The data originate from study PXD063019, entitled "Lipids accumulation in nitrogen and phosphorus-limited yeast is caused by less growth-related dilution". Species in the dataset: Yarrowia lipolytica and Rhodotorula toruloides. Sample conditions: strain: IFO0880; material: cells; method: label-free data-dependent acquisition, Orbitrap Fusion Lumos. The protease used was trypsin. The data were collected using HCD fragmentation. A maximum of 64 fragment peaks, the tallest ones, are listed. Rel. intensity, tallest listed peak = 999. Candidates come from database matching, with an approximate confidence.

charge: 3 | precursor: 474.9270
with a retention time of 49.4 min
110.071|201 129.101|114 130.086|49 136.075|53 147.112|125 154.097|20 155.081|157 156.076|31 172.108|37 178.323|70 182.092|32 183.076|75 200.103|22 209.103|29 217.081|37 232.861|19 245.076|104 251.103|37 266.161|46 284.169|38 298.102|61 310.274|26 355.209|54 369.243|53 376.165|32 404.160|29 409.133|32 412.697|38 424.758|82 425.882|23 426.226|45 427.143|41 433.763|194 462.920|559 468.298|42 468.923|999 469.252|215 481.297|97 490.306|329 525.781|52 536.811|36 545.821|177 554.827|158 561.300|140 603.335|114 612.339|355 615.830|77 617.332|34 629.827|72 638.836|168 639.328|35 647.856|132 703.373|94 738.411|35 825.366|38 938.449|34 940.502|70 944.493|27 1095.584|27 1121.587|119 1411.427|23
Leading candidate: QADEIERILAHK
Reliability: 0.99
Lower-ranked matches: n/a
Modified residues: none
Molecular formula: C61H103N19O20
Monoisotopic mass: 1421.7627 Da
Explained intensity: 75%
Backbone bonds with an ion: 10 of 11
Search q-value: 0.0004
Precursor neutral mass: 1421.759 Da
Labelled peaks: 147.112 -> y1 | 284.169 -> y2 | 355.209 -> y3 | 468.298 -> y4 | 369.243 -> y6^2 | 433.763 -> y7^2 | 490.306 -> y8^2 | 554.827 -> y9^2 | 612.339 -> y10^2 | 647.856 -> y11^2 | 200.103 -> b2 | 638.836 -> b11^2 | 129.101 -> y1-H2O | 130.086 -> y1-NH3 | 266.161 -> y2-H2O | 424.758 -> y7-H2O^2 | 481.297 -> y8-H2O^2 | 545.821 -> y9-H2O^2 | 603.335 -> y10-H2O^2 | 182.092 -> b2-H2O | 183.076 -> b2-NH3 | 298.102 -> b3-NH3 | 427.143 -> b4-NH3 | 825.366 -> b7-NH3 | 412.697 -> b7-H2O^2 | 938.449 -> b8-NH3 | 525.781 -> b9-H2O^2 | 1121.587 -> b10-H2O | 561.300 -> b10-H2O^2 | 629.827 -> b11-H2O^2 | 172.108 -> a2 | 468.923 -> prec-H2O^3 | 469.252 -> prec-NH3^3 | 209.103 -> internal-AH | 217.081 -> internal-DE-CO | 245.076 -> internal-DE | 110.071 -> imm H